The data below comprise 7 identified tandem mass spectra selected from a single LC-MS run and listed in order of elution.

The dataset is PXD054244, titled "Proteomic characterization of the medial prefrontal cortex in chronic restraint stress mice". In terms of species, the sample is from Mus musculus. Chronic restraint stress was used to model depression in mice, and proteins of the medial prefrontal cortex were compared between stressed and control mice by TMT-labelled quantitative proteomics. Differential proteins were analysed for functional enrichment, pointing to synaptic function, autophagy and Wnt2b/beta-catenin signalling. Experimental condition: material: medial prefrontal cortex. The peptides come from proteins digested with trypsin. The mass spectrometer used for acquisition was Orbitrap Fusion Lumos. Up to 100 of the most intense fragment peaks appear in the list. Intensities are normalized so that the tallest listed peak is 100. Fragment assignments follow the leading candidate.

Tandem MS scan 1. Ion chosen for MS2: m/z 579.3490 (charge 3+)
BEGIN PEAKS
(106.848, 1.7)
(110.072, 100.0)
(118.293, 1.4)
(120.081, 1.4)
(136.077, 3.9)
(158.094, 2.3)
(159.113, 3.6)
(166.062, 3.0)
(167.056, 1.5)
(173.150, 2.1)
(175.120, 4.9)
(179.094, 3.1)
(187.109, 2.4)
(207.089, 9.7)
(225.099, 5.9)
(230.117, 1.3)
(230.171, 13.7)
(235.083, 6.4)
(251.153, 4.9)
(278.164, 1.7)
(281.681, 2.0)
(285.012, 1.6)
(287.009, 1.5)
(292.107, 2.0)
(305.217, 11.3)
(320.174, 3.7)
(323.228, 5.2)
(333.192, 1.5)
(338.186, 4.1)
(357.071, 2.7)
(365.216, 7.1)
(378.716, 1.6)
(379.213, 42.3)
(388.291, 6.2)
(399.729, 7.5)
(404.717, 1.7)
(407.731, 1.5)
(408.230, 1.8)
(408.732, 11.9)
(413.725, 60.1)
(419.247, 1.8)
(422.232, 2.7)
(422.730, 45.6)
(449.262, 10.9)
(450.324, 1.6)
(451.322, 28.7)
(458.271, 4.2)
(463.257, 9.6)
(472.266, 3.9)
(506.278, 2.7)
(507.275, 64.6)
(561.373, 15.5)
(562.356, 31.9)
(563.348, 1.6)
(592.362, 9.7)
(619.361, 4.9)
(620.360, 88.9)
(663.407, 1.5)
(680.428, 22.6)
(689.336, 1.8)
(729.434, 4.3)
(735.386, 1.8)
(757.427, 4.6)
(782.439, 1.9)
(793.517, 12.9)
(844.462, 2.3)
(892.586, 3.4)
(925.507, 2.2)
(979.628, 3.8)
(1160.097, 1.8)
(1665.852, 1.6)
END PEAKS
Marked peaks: y1 +K(tmtpro) 451.322; y3 +TQ 680.428; y4 +L 793.517; y5 +V 892.586; y6 +S 979.628; b2 +(tmtpro)-SD 507.275; b3 +L 620.360; b4 +H 757.427; b4²⁺ 379.213; b5 +S 844.462; b5²⁺ 422.730; b6²⁺ +V 472.266; y2-H2O 561.373; y2-NH3 562.356; y2-NH3²⁺ 281.681; y3-NH3 663.407; b5-H2O²⁺ 413.725; b6-H2O 925.507; b6-H2O²⁺ 463.257; a3 592.362; int(SV-CO) 159.113; int(SV) 187.109; int(HS-H2O) 207.089; int(HS) 225.099; int(TQ) 230.117; int(LH) 251.153; int(LHS-H2O) 320.174; int(LHS) 338.186; H immonium 110.072; tag ion 305.217
Leading candidate: (tmtpro)-SDLHSVLTQK(tmtpro) (confidence 0.99)
Intensity explained: 81%; Bonds covered: 7 of 9

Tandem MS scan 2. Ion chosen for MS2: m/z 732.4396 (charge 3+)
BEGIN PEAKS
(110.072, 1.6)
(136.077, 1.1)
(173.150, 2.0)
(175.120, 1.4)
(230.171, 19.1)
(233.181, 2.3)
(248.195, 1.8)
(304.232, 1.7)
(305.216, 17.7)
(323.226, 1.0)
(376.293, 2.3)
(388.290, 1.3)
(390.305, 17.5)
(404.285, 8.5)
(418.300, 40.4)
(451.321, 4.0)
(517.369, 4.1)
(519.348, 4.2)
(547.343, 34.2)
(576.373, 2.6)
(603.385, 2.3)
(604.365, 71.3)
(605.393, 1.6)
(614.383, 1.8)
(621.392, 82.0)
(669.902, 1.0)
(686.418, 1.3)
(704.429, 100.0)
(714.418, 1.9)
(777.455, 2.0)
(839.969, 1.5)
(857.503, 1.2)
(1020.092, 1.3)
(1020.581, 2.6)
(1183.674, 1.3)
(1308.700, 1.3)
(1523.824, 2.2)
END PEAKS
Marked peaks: y1 +K(tmtpro) 451.321; y2 +Y 614.383; y3 +Y 777.455; y5²⁺ +K(tmtpro)E 669.902; y8²⁺ +PQD 839.969; b1 +(tmtpro)-V 404.285; b2 +L 517.369; b5 +PQD 857.503; a1 376.293; Y immonium 136.077; tag ion 305.216
Leading candidate: (tmtpro)-VLPQDK(tmtpro)EYYK(tmtpro) (confidence 0.90)
Intensity explained: 10%; Bonds covered: 6 of 9

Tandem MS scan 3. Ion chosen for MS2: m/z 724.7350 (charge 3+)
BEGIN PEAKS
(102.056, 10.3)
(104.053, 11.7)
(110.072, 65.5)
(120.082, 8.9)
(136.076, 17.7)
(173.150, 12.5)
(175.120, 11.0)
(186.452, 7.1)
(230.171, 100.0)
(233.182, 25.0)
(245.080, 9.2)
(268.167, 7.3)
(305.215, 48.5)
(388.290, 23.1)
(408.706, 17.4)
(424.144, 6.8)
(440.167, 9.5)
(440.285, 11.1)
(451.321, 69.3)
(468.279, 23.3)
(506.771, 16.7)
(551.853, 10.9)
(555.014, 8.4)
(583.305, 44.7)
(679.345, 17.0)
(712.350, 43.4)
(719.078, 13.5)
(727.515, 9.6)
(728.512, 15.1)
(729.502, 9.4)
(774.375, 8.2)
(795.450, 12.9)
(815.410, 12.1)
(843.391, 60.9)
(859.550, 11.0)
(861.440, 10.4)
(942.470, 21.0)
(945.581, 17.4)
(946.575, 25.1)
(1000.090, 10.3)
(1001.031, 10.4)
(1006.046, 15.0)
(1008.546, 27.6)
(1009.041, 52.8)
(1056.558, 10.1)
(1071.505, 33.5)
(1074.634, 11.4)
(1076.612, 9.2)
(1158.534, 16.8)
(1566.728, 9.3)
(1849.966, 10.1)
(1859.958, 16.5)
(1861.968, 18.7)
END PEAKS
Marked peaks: y1 +K(tmtpro) 451.321; y8²⁺ 795.450; b1 +(tmtpro)-Y 468.279; b2 +D 583.305; b3 +E 712.350; b4 +M 843.391; b6 +VE 1071.505; b7 +S 1158.534; b9²⁺ +MK(tmtpro) 861.440; a1 440.285; E immonium 102.056; M immonium 104.053; Y immonium 136.076; tag ion 305.215
Leading candidate: (tmtpro)-YDEMVESMK(tmtpro)K(tmtpro) (confidence 0.99)
Intensity explained: 37%; Bonds covered: 7 of 9

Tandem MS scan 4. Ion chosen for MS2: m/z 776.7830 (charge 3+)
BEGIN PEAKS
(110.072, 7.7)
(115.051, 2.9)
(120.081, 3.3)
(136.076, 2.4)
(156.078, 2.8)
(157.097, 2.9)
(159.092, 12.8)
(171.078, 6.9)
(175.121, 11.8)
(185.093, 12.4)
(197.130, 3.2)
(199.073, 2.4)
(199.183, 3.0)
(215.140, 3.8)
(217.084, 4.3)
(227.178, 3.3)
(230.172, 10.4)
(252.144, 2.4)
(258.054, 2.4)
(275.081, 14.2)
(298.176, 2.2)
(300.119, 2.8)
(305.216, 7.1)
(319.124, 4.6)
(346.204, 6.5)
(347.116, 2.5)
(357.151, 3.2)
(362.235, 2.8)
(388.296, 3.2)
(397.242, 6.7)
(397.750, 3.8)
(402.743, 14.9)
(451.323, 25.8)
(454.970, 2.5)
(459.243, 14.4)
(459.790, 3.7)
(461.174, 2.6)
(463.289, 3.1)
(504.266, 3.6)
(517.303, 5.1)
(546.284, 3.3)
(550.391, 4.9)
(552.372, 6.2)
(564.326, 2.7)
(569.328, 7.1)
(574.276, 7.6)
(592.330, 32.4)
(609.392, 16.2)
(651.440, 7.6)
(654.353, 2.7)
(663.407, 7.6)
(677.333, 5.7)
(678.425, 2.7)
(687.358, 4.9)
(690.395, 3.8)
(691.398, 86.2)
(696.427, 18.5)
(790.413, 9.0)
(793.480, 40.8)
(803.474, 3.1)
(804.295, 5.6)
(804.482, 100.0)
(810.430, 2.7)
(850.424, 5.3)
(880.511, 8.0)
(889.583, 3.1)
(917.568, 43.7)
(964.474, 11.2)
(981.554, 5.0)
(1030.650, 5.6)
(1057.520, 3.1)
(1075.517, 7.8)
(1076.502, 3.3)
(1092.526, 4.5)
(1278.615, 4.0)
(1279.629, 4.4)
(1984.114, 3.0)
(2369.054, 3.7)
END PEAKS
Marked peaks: y1 +K(tmtpro) 451.323; y2 +T 552.372; y3 +G 609.392; y4 +S 696.427; y5 +P 793.480; y5²⁺ 397.242; y6 +S 880.511; y7 +T 981.554; b1 +(tmtpro)-G 362.235; b2 +T 463.289; b3 +E 592.330; b4 +V 691.398; b5 +I 804.482; b6 +I 917.568; b7 +I 1030.650; a4 663.407; int(SP-CO) 157.097; int(SP) 185.093; int(IT-H2O) 197.130; int(TD-H2O) 199.073; int(II-CO) 199.183; int(IT) 215.140; int(TD) 217.084; int(II) 227.178; tag ion 305.216
Leading candidate: (tmtpro)-GTEVIIITTDTSPSGTK(tmtpro) (confidence 0.99)
Intensity explained: 62%; Bonds covered: 14 of 16

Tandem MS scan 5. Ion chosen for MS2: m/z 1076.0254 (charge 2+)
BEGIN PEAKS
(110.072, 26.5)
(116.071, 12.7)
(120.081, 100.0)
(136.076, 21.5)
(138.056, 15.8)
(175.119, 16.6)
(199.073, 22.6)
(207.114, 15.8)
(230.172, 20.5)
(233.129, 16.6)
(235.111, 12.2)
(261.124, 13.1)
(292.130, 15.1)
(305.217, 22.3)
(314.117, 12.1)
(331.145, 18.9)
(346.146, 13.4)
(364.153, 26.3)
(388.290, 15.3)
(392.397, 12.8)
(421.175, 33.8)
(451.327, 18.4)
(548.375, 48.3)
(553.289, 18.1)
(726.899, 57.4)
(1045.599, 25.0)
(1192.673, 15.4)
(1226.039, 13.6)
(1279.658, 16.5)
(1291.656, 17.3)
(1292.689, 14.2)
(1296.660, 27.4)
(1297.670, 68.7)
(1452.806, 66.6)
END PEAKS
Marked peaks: y1 +R 175.119; y6 1045.599; y7 +F 1192.673; y9²⁺ +PY 726.899; b3 +(ac)-SSF 364.153; b4 +G 421.175; b2-H2O 199.073; b3-H2O 346.146; int(SF-CO) 207.114; int(PY-CO) 233.129; int(SF) 235.111; int(PY) 261.124; int(SFG) 292.130; F immonium 120.081; Y immonium 136.076; tag ion 305.217
Leading candidate: (ac)-SSFGYDPYFSTSYK(tmtpro)R (confidence 0.90)
Intensity explained: 49%; Bonds covered: 6 of 14

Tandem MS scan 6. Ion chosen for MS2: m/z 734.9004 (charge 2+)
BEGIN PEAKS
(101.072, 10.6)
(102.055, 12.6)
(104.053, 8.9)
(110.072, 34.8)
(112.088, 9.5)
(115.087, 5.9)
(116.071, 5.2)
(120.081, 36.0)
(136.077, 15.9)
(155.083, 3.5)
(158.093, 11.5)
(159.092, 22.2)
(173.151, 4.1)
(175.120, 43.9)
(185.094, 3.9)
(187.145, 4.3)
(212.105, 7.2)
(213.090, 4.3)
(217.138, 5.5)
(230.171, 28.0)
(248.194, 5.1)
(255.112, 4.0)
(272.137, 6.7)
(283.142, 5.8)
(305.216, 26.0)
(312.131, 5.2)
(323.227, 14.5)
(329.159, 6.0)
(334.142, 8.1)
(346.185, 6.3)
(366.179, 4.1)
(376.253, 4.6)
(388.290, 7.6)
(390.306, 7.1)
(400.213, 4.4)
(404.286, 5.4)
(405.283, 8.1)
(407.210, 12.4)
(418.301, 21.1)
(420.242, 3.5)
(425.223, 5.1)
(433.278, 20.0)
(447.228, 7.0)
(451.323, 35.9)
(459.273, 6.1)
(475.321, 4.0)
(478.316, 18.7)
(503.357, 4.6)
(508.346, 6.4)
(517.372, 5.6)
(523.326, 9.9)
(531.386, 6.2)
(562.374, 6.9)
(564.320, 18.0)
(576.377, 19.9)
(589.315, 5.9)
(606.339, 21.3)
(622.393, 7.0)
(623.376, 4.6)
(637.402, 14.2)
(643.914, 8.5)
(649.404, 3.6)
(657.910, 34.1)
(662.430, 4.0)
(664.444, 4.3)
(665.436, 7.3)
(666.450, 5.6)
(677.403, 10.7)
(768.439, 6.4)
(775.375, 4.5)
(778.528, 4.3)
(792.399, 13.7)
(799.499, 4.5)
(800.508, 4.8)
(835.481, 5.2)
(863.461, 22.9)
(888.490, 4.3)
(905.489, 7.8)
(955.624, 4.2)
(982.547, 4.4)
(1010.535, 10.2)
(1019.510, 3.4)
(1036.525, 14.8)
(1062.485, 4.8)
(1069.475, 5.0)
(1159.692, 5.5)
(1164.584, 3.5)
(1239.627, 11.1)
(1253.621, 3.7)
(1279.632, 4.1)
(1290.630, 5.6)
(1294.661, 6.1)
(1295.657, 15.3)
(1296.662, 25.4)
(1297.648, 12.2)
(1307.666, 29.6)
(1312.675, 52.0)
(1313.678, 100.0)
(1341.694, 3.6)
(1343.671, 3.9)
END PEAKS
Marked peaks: y1 +R 175.120; y3 +GN 346.185; y4 +L 459.273; y5 +F 606.339; y7 +GE 792.399; y8 +I 905.489; y9 +M 1036.525; b1 +(tmtpro)-Q 433.278; b2 +M 564.320; b3 +I 677.403; b5 +GE 863.461; b6 +F 1010.535; b9 +LGN 1294.661; y1-NH3 158.093; y2-NH3 272.137; y3-NH3 329.159; y5-NH3 589.315; y7-NH3 775.375; y9-NH3 1019.510; a1 405.283; a3 649.404; a6 982.547; int(GEF) 334.142; int(IGEF) 447.228; Q immonium 101.072; E immonium 102.055; M immonium 104.053; R-NH3 immonium 112.088; F immonium 120.081; tag ion 305.216
Leading candidate: (tmtpro)-QMIGEFLGNR (confidence 0.99)
Intensity explained: 32%; Bonds covered: 7 of 9

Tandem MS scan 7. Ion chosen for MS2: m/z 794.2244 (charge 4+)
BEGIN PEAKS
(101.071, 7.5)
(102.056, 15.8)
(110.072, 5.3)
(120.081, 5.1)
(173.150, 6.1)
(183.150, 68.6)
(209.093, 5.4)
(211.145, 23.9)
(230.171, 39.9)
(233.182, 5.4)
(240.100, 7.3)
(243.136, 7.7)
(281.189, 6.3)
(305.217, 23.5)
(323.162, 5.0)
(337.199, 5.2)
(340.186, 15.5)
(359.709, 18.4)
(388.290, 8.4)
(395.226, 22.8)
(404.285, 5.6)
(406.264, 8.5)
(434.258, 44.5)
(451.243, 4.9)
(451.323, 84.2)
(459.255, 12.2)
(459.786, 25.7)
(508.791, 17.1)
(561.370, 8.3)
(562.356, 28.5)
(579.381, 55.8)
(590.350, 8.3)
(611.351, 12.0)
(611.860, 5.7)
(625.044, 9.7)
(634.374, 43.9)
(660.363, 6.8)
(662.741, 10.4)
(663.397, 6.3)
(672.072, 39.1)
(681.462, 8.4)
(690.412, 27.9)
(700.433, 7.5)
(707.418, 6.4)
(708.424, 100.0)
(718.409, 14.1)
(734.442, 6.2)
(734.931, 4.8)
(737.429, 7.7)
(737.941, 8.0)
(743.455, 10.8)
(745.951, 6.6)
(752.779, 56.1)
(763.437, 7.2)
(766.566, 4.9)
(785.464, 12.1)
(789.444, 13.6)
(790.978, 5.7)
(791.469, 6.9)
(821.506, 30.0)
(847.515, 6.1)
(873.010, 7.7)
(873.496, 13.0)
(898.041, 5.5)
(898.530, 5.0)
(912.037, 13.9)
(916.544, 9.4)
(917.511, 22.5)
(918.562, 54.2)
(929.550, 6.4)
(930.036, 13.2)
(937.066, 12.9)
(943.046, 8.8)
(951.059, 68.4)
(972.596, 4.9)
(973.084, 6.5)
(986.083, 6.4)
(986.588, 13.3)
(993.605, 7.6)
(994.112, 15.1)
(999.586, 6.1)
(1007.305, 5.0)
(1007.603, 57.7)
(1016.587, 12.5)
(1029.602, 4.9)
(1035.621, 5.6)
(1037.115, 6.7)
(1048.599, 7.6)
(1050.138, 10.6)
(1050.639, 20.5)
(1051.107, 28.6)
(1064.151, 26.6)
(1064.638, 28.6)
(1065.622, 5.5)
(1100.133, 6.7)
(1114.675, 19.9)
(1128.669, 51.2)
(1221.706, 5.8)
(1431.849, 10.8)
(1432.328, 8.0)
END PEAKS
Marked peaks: y1 +K(tmtpro) 451.323; y2 +Q 579.381; y3 +E 708.424; y4 +I 821.506; y5 +P 918.562; y5²⁺ 459.786; b1 +(tmtpro)-E 434.258; b3 +PE 660.363; b5 +K(tmtpro)E 1221.706; b5²⁺ 611.351; b7²⁺ +IR 745.951; b11²⁺ 951.059; b11³⁺ 634.374; b12²⁺ +L 1007.603; b12³⁺ 672.072; b13²⁺ +L 1064.151; b14²⁺ +E 1128.669; b14³⁺ 752.779; y2-H2O 561.370; y2-NH3 562.356; y3-H2O 690.412; y6-H2O 1029.602; y13-NH3²⁺ 912.037; b7-NH3²⁺ 737.429; b8-H2O²⁺ 785.464; a1 406.264; int(PI-CO) 183.150; int(PI) 211.145; int(EI) 243.136; int(LEP) 340.186; Q immonium 101.071; E immonium 102.056; tag ion 305.217
Leading candidate: (tmtpro)-EPEK(tmtpro)EIRPALELLEPIEQK(tmtpro) (confidence 0.99)
Intensity explained: 61%; Bonds covered: 12 of 18